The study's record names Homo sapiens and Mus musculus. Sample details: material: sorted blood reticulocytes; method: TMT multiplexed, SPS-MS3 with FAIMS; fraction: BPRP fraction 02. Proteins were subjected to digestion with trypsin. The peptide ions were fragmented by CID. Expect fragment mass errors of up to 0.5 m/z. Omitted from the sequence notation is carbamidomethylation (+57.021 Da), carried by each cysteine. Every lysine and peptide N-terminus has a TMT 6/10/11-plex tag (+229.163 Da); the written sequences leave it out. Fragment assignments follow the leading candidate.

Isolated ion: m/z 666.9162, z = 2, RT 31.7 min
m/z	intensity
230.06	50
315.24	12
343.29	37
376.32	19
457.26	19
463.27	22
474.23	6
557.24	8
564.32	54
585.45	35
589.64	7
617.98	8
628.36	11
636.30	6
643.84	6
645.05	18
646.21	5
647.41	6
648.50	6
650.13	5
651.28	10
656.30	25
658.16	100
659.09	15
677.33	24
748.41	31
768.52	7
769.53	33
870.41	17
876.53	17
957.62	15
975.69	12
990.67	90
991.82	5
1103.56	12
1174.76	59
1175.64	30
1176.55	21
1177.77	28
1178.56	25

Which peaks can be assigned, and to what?
m/z 376.32: y(1)
m/z 463.27: y(2)
m/z 564.32: y(3)
m/z 677.33: y(4)
m/z 748.41: y(5)
m/z 876.53: y(6)
m/z 990.67: y(7)
m/z 343.29: b(1)
m/z 457.26: b(2)
m/z 585.45: b(3)
m/z 656.30: b(4)
m/z 769.53: b(5)
m/z 870.41: b(6)
m/z 957.62: b(7)
m/z 315.24: a(1)
m/z 557.24: a(3)
m/z 628.36: a(4)
m/z 658.16: parent-H2O²⁺
m/z 991.82: y(7) isotope

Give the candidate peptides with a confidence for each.
1. INQALTSK | 99%

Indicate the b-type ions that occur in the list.
b1, b2, b3, b4, b5, b6 and b7.

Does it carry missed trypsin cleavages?
No missed sites.

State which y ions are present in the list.
y1, y2, y3, y4, y5, y6 and y7.